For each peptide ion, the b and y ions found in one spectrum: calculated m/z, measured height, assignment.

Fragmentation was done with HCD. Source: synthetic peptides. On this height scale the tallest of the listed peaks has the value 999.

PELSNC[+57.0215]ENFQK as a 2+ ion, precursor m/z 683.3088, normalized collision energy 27
147.113 165 y1
227.103 999 b2
275.171 103 y2
340.187 356 b3
422.240 90 y3
427.219 87 b4
513.719 16 y8++
536.283 127 y4
541.262 53 b5
570.261 67 y9++
634.782 19 y10++
665.325 150 y5
701.292 35 b6
825.356 153 y6
830.335 56 b7
939.399 201 y7
944.378 69 b8
1026.431 522 y8
1091.446 49 b9
1139.515 569 y9
1219.505 36 b10
1268.558 177 y10

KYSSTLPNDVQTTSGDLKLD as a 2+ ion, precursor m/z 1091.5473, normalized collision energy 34
292.166 208 b2
375.224 665 y3
379.198 179 b3
466.230 88 b4
488.308 289 y4
567.277 172 b5
603.335 48 y5
660.356 87 y6
667.833 22 b12++
680.361 999 b6
703.344 72 y13++
747.388 159 y7
751.870 42 y14++
777.414 40 b7
847.897 35 b16++
848.436 150 y8
891.457 49 b8
949.484 179 y9
968.487 22 b18++
1006.484 170 b9
1025.029 104 b19++
1077.542 135 y10
1105.552 148 b10
1176.611 100 y11
1233.611 105 b11
1291.638 36 y12
1334.659 34 b12
1405.681 25 y13
1502.733 279 y14

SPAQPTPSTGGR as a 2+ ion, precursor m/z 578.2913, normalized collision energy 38
175.119 18 y1
185.092 209 b2
232.140 5 y2
256.129 214 b3
287.651 46 y6++
289.162 19 y3
338.175 10 y7++
384.188 107 b4
386.701 9 y8++
390.210 19 y4
450.730 1 y9++
477.242 20 y5
534.775 5 y11++
574.294 184 y6
675.342 59 y7
772.395 999 y8
900.453 47 y9
971.490 94 y10